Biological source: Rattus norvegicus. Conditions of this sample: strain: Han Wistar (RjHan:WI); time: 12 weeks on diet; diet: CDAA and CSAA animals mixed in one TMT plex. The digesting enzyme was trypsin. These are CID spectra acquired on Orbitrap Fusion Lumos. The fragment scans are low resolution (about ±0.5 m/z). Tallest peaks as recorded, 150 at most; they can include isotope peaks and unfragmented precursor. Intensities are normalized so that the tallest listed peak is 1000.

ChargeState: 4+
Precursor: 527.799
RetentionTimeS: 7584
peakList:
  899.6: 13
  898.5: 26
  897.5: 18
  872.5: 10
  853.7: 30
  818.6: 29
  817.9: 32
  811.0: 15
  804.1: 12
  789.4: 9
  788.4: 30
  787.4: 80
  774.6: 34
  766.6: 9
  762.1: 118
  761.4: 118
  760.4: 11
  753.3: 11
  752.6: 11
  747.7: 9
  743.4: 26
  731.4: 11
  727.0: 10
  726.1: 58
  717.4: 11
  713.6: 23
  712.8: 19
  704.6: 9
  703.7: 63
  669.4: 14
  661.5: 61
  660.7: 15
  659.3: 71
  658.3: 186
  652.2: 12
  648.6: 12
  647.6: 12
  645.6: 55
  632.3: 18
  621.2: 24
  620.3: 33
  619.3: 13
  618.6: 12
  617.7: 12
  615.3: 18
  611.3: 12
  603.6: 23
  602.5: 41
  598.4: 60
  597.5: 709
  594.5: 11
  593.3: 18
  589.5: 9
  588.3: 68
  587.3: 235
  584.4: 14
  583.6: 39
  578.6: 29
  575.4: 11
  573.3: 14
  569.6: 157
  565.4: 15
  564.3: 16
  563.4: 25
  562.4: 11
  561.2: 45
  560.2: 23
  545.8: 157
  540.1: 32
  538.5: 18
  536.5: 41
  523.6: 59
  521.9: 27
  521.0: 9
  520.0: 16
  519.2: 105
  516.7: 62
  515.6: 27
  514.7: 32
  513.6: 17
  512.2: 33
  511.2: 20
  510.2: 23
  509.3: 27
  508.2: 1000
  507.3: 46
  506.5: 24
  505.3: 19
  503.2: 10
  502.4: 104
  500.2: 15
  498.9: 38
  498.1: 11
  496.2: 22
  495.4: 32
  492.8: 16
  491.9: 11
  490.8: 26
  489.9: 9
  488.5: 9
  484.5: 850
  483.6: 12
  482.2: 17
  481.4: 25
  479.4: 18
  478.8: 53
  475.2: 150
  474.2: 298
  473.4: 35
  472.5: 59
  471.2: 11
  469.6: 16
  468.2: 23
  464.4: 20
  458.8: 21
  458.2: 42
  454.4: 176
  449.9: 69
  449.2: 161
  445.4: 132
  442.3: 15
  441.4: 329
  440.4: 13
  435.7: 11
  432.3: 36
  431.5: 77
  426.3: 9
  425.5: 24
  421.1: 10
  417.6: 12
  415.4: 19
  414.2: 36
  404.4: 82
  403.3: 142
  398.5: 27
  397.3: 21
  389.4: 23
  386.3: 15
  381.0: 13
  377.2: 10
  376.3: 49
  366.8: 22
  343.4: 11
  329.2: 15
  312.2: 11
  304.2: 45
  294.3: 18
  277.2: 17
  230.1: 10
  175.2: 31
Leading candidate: [+229.1629]-IAFPLREHQEALAVER
P(correct): 99%
Also possible: none close
Elemental formula: C92[13C]4H155N26[15N]O26 | Calculated monoisotopic mass: 2107.1741 Da | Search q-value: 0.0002 | Protein: Lon protease homolog, mitochondrial (Lonp1, Q924S5) | Observed mass: 2107.167 Da | Residues the ladder does not order: I1-A2, P4-H8
Assigned peaks:
- 175.2: y1
- 304.2: y2
- 403.3: y3
- 474.2: y4
- 587.3: y5
- 658.3: y6
- 787.4: y7
- 458.2: y8^2+
- 414.2: b2
- 561.2: b3
- 597.5: b8^2+
- 441.4: b9^3+
- 761.4: b11^2+
- 508.2: b11^3+
- 545.8: b12^3+
- 569.6: b13^3+
- 449.2: y8-H2O^2+
- 484.5: y12^3+ or b10^3+
- 562.4: b3 13C
- 659.3: y6 13C
- 788.4: y7 13C